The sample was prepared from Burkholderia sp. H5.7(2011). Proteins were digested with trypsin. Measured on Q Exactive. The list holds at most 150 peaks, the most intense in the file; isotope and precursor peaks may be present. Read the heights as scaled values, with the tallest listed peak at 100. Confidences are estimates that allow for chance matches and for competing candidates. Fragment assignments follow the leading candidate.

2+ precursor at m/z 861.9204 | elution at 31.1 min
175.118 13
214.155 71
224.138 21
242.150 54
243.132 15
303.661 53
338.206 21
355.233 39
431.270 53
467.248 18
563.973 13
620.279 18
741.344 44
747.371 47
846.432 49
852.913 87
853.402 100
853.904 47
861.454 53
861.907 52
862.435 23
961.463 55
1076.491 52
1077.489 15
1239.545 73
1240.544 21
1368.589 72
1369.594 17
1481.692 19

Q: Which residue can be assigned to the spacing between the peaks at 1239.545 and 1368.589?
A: The step is 129.044; glutamate (E) has residue mass 129.043 and matches it.

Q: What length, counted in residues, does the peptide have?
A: The peptide is 14 residues long.

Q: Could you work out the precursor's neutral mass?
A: Using (m/z − 1.00728) × 2, the mass is 1721.826 Da.

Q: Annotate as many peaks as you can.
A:
mz,ion
431.270,y3
747.371,y6
846.432,y7
961.463,y8
1076.491,y9
1239.545,y10
620.279,y10^2+
1368.589,y11
1481.692,y12
741.344,y12^2+
242.150,b2
355.233,b3
224.138,b2-H2O
338.206,b3-NH3
467.248,b4-NH3
214.155,a2
852.913,precursor-H2O^2+
853.402,precursor-NH3^2+
243.132,internal LE
853.904,precursor-NH3^2+ M+1
1077.489,y9 M+1
1240.544,y10 M+1
1369.594,y11 M+1

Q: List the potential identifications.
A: QLLEYDDVSNDQRK - 99%

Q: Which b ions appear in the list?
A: b2 and b3.

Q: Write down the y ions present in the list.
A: y3, y6, y7, y8, y9, y10, y11 and y12.

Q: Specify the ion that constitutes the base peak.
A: The ion precursor-NH3^2+ accounts for m/z 853.402: the whole peptide after loss of ammonia.

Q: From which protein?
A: Protein translocase subunit SecA (secA, A0A8I1B1M5, Burkholderia cepacia), residues 654 to 667 (other genes whose proteins hold it: 1).